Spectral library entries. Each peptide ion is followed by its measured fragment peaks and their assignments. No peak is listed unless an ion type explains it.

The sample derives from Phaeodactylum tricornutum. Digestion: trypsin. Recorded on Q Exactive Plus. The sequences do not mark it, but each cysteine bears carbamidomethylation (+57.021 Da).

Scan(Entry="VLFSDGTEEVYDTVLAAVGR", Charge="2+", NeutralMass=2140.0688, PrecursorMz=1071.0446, peaks=[(175.118, 24, "y1"), (185.164, 42, "a2"), (201.123, 6, "TV internal"), (213.159, 68, "b2"), (232.140, 30, "y2"), (235.108, 7, "FS internal"), (331.209, 17, "y3"), (332.123, 7, "FSD-H2O internal"), (350.136, 5, "FSD internal"), (360.230, 6, "b3"), (402.245, 36, "y4"), (473.283, 36, "y5"), (586.367, 30, "y6"), (685.432, 13, "y7"), (702.347, 6, "b7-H2O"), (786.485, 38, "y8"), (901.507, 37, "y9"), (1064.572, 100, "y10"), (1163.629, 35, "y11"), (1292.684, 49, "y12"), (1421.732, 38, "y13"), (1522.774, 18, "y14"), (1579.803, 37, "y15"), (1694.828, 22, "y16"), (1781.849, 23, "y17")])
Match confidence: 0.99

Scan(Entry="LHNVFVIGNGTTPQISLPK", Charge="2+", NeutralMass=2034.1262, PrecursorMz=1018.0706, peaks=[(147.112, 9, "y1"), (223.154, 12, "a2"), (226.118, 23, "PQ internal"), (226.153, 11, "y2-H2O"), (244.165, 52, "y2"), (251.149, 100, "b2"), (252.109, 11, "HN internal"), (339.201, 17, "PQI internal"), (351.175, 10, "HNV internal"), (361.187, 13, "NVF internal"), (365.192, 74, "b3"), (426.231, 8, "PQIS internal"), (436.265, 18, "a4"), (444.279, 16, "y4"), (460.253, 9, "NVFV internal"), (464.260, 49, "b4"), (539.319, 7, "PQISL internal"), (557.367, 8, "y5"), (583.334, 13, "a5"), (611.328, 42, "b5"), (682.403, 10, "a6"), (693.370, 7, "b6-NH3"), (710.396, 45, "b6"), (782.474, 42, "y7"), (823.480, 19, "b7"), (1041.593, 10, "y10"), (1155.639, 9, "y11"), (1212.654, 43, "y12"), (1253.659, 7, "b12"), (1325.736, 32, "y13"), (1424.804, 16, "y14"), (1571.873, 19, "y15")])
Match confidence: 0.99

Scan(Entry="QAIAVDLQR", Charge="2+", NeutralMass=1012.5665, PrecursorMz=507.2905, peaks=[(72.081, 37, "imm. V"), (84.045, 18, "imm. Q-NH3"), (86.097, 100, "imm. L/I"), (88.039, 5, "imm. D"), (101.071, 15, "a1"), (143.117, 9, "AV-CO internal"), (158.092, 4, "y1-NH3"), (171.112, 5, "AV internal"), (172.107, 11, "a2"), (175.118, 25, "y1"), (182.092, 23, "b2-H2O"), (183.076, 4, "b2-NH3"), (200.102, 12, "b2"), (286.147, 4, "y2-NH3"), (295.175, 5, "b3-H2O"), (296.158, 13, "b3-NH3"), (313.186, 5, "b3"), (366.215, 4, "b4-H2O"), (367.196, 4, "b4-NH3"), (416.259, 17, "y3"), (498.285, 7, "parent-H2O(2+)"), (531.286, 16, "y4"), (630.354, 16, "y5"), (701.391, 30, "y6"), (814.473, 17, "y7")])
Match confidence: 0.99